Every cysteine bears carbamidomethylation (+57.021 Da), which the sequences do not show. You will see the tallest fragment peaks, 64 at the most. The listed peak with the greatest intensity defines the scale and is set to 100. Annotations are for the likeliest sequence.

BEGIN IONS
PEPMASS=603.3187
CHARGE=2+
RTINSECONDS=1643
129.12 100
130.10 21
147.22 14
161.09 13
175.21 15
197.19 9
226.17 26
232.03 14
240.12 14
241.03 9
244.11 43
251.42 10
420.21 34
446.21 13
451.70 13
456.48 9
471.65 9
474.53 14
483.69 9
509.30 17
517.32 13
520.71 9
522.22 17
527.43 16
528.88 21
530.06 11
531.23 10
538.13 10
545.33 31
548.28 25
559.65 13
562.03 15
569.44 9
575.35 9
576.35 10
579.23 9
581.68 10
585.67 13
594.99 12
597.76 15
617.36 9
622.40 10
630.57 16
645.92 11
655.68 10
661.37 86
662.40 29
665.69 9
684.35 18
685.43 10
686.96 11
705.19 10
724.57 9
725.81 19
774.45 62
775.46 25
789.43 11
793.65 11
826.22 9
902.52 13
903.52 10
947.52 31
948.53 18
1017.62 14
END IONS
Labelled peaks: {"y1": 175.21, "y2": 232.03, "y4": 420.21, "y5": 548.28, "y6": 661.37, "y7": 774.45, "y8": 902.52, "y9": 1017.62, "y9^2": 509.30, "b5": 545.33, "a2": 161.09, "a5": 517.32, "y6 13C": 662.40, "y7 13C": 775.46}
Peptide: GMDKILQSTGR (99%)
Theoretical neutral mass: 1204.6234 Da
Intensity explained: 34%
Observed mass: 1204.623 Da
Residues the ladder does not order: G1-M2, S8-T9

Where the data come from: The sample was sourced from Arabidopsis thaliana. Sample conditions: treatment: mock; material: seedlings; time: 2 h treatment; extract: anti-GFP immunoprecipitate, MAKR5 gel band 60-100 kDa. The digesting enzyme was trypsin. Instrument of acquisition: Orbitrap Fusion. Fragment tolerance: 0.5 m/z.